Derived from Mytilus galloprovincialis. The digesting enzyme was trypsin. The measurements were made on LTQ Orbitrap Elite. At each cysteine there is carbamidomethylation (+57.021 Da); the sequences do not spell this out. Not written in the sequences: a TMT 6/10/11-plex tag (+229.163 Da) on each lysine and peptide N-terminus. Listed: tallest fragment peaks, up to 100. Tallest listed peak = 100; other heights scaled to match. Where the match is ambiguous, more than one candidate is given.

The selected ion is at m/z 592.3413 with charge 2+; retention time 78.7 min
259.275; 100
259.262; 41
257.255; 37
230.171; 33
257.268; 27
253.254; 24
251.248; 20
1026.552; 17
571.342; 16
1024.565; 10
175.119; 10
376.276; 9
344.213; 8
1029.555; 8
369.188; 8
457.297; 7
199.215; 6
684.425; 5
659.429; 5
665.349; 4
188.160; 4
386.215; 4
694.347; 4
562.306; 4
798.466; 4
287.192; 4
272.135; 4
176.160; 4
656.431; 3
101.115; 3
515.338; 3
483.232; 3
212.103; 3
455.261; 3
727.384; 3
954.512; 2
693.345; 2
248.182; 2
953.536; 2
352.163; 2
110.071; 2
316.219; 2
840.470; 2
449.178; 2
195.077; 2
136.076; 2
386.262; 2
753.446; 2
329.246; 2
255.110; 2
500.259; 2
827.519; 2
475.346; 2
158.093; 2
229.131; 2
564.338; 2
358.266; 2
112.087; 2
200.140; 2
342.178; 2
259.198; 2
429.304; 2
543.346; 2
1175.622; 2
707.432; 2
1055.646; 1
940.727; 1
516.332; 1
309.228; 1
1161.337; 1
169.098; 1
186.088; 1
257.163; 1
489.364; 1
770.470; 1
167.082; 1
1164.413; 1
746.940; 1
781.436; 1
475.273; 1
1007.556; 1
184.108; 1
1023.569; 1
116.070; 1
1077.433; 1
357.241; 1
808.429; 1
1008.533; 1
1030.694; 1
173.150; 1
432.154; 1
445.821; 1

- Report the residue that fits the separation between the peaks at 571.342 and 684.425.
  Taking the difference yields 113.083, in agreement with leucine or isoleucine (L/I), residue mass 113.084.

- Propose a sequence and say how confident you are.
  NLNLNPNR (98%)

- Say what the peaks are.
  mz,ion
175.119,y1
386.215,y3
500.259,y4
727.384,y6
840.470,y7
344.213,b1
457.297,b2
571.342,b3
684.425,b4
798.466,b5
158.093,y1-NH3
272.135,y2-NH3
369.188,y3-NH3
483.232,y4-NH3
781.436,b5-NH3
316.219,a1
429.304,a2
543.346,a3
656.431,a4
770.470,a5
112.087,Imm-R-NH3
230.171,whole tag

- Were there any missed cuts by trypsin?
  No missed cleavages.

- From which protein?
  Uncharacterized protein (MGAL_10B060904, A0A8B6ECQ5), residues 224 to 231.